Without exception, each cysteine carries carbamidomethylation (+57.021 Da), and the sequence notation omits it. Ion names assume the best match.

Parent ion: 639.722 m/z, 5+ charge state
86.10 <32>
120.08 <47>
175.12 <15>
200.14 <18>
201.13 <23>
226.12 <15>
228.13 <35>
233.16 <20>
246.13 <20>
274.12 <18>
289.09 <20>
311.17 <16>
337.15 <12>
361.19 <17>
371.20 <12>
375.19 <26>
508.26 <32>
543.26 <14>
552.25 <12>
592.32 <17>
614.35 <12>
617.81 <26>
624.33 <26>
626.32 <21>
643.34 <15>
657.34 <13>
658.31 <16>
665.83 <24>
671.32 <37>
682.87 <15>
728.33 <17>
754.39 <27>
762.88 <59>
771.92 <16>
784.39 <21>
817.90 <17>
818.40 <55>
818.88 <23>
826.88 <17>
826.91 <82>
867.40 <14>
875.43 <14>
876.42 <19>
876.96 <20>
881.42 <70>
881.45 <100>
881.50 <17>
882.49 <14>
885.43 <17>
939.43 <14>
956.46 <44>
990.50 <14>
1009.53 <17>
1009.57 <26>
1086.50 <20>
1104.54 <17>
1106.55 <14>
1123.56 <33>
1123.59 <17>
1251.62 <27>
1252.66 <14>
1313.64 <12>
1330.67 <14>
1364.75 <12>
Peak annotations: 86.10 immonium L/I, 120.08 immonium F, 175.12 y1, 200.14 internal LN-CO, 201.13 a2, 228.13 internal LN, 361.19 y3, 371.20 internal QNK, 508.26 y4, 543.26 b10-H2O++, 617.81 y10-NH3++, 624.33 b6-H2O, 626.32 y10++, 665.83 b12++, 671.32 y5, 682.87 y11++, 754.39 y12-NH3++, 762.88 y12++, 771.92 b14++, 784.39 y6, 817.90 y13-H2O++, 818.40 y13-NH3++, 826.91 y13++, 881.45 y7, 885.43 b8, 939.43 b9-NH3, 956.46 b9, 1086.50 b10-NH3, 1106.55 y9-NH3, 1123.59 y9, 1251.62 y10, 1313.64 b12-NH3, 1330.67 b12, 1364.75 y11
Sequence: EVKGDLENAFLNLVQCIQNKPLYFADR (prob. 99%)
Elemental formula: C143H224N38O43S
Matched intensity: 62%
Bond coverage: 14 of 26
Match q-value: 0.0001
From protein: Annexin A2 (ANXA2, P07355)
Observed mass: 3193.574 Da
Residues the ladder does not order: E1-N8, F10-N12, L13-V14, N19-K20, A25-D26

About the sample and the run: Source species: Homo sapiens. Digest: trypsin. The experiment used TripleTOF 5600 as its mass spectrometer.